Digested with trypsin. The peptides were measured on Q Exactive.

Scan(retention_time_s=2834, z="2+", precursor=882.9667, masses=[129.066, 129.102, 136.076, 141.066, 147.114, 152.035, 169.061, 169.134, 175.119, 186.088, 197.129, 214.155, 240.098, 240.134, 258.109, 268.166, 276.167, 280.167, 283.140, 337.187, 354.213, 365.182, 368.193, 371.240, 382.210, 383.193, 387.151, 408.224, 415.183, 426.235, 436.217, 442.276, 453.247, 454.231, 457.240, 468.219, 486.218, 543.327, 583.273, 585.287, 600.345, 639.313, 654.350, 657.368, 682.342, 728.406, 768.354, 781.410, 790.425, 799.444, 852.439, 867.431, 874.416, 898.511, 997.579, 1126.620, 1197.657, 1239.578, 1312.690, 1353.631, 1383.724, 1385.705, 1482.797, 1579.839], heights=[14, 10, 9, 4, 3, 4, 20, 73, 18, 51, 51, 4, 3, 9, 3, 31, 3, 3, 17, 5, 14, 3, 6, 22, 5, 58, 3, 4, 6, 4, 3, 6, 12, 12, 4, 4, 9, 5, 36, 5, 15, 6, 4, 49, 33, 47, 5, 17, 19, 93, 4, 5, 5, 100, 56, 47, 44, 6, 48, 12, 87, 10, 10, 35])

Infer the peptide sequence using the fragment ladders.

The neutral mass of the precursor (m/z 882.9667, 2+) is 1763.919 Da.

y ladder, starting at 19.018 for water plus a proton, read from the C-terminus:
y1 175.119: +156.101 = R
y3 371.240: +196.121 = tentatively P + V, order unknown
y4 442.276: +71.036 = A
y5 543.327: +101.051 = T
y6 600.345: +57.018 = G
y7 657.368: +57.023 = G
y8 728.406: +71.038 = A
y9 799.444: +71.038 = A
y10 898.511: +99.067 = V
y11 997.579: +99.068 = V
y12 1126.620: +129.041 = E
y13 1197.657: +71.037 = A
y14 1312.690: +115.033 = D
y15 1383.724: +71.034 = A
y16 1482.797: +99.073 = V
y17 1579.839: +97.042 = P
MH+ minus the last y ion: 185.09 = tentatively A + N, or G + Q, order unknown

b series from the N-terminal end, starting value H+ (1.007):
b2 186.088: +185.081 = tentatively A + N, or G + Q, order unknown
b3 283.140: +97.052 = P
b4 382.210: +99.070 = V
b5 453.247: +71.037 = A
b? 639.313: +186.066 = tentatively W, or A + D, or E + G, order unknown
b? 768.354: +129.041 = E
b? 867.431: +99.077 = V

The steps fix [185.081 Da]PVADAEVVAAGGTA[196.121 Da]R, where a mass stands for residues that they leave open.

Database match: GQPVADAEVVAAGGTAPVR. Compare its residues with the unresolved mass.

GQ weighs 185.080, for the gap of 185.081.
PV weighs 196.121, for the gap of 196.121.
The whole peptide comes to 1763.917 Da, against 1763.919 measured.

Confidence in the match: 99%
Identified fragments: internal-AG (129.066), b2-NH3 (169.061), internal-PV-CO (169.134), y1 (175.119), b2 (186.088), internal-PV (197.129), internal-ADA (258.109), internal-PVA (268.166), b3 (283.140), y3-NH3 (354.213), b4-NH3 (365.182), y3 (371.240), b4 (382.210), internal-PVAD (383.193), internal-ADAE (387.151), internal-DAEV (415.183), b5-NH3 (436.217), y4 (442.276), b5 (453.247), internal-PVADA (454.231), y5 (543.327), internal-PVADAE (583.273), y6 (600.345), b7 (639.313), y7 (657.368), y8 (728.406), b8 (768.354), y17^2 (790.425), y9 (799.444), b9 (867.431), y10 (898.511), y11 (997.579), y12 (1126.620), y13 (1197.657), y14 (1312.690), y15 (1383.724), y16 (1482.797), y17 (1579.839)